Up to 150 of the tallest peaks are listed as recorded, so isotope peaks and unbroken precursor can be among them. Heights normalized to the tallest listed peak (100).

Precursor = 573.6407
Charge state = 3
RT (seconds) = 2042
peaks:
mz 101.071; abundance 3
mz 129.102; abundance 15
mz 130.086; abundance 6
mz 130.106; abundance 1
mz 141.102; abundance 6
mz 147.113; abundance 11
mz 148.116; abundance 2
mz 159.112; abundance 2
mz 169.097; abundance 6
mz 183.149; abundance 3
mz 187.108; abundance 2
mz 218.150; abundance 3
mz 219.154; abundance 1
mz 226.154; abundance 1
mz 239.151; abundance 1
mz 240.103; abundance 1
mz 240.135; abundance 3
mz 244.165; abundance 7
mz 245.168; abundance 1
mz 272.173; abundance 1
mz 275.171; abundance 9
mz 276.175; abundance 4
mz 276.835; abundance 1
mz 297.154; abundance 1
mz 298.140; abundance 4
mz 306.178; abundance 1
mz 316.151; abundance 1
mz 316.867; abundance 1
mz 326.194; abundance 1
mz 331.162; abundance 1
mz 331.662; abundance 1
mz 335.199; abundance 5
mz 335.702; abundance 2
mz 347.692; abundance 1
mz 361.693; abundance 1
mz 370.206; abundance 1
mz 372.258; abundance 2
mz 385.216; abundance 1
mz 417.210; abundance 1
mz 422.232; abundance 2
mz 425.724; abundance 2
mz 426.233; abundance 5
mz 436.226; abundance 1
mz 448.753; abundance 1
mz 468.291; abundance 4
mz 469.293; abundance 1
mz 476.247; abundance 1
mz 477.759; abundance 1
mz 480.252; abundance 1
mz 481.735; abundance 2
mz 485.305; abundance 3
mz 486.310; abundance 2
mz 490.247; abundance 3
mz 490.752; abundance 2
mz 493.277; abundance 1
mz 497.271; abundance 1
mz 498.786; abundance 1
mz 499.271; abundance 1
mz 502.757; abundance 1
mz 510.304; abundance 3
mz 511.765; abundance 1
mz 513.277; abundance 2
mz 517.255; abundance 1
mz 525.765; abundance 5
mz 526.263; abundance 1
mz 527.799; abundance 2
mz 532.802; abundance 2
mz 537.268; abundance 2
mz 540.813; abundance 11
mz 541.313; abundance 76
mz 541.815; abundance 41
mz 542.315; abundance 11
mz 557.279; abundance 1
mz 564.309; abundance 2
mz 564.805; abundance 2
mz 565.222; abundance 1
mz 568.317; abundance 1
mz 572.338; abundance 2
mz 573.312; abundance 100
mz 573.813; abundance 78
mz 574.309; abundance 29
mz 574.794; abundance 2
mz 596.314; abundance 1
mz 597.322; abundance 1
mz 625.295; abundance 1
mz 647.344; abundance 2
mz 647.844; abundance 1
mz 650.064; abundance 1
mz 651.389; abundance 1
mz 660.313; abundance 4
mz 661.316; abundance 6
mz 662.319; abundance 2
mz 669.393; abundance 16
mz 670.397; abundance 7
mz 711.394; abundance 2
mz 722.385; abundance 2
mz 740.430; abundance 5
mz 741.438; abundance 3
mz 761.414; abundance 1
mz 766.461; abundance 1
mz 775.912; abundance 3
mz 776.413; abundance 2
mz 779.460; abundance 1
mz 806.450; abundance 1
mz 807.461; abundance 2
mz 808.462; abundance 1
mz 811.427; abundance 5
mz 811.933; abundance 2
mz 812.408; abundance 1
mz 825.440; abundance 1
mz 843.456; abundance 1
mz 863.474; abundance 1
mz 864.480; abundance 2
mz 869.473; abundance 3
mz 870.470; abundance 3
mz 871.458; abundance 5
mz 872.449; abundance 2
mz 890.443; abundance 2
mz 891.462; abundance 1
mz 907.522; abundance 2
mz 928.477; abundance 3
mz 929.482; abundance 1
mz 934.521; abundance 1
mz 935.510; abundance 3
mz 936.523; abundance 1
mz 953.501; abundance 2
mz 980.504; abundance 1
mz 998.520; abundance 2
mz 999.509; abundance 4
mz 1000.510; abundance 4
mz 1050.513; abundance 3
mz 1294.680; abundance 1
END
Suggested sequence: PAEKPAQQEAPAEKPK - firm
Modifications: none; Monoisotopic mass: 1717.8999 Da; Mass error: +0.2 ppm; Explained intensity: 24%; Bonds covered: 11 of 15; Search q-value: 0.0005; Observed mass: 1717.900 Da; Cleavage: one end was not made by the enzyme
Ion assignments:
imm(Q): 101.071
y1-H2O: 129.102
y1-NH3: 130.086
y1-H2O 13C: 130.106
a2: 141.102
y1: 147.113
y1 13C: 148.116
b2: 169.097
y2-H2O: 226.154
internal APA: 240.135
y2: 244.165
y2 13C: 245.168
internal PAQ: 297.154
b3: 298.140
y6-H2O^2: 326.194
y6^2: 335.199
y6^2 13C: 335.702
b7^2: 361.693
y3: 372.258
b8-NH3^2: 417.210
b8^2: 425.724
b4: 426.233
b9-NH3^2: 481.735
b9^2: 490.247
b9^2 13C: 490.752
y9^2: 499.271
b10-NH3^2: 517.255
b10^2: 525.765
b10^2 13C: 526.263
internal PAQQEA: 625.295
y12^2: 647.344
y12^2 13C: 647.844
y6-H2O: 651.389
y6: 669.393
y6 13C: 670.397
y13^2: 711.394
b7: 722.385
y7: 740.430
y7 13C: 741.438
y14^2: 775.912
y14^2 13C: 776.413
y15^2: 811.427
y15^2 13C: 811.933
y8: 869.473
y8 13C: 870.470
y9-NH3: 980.504
b10: 1050.513

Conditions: Proteins were cut into peptides with trypsin. These are HCD spectra acquired on Orbitrap Exploris 480.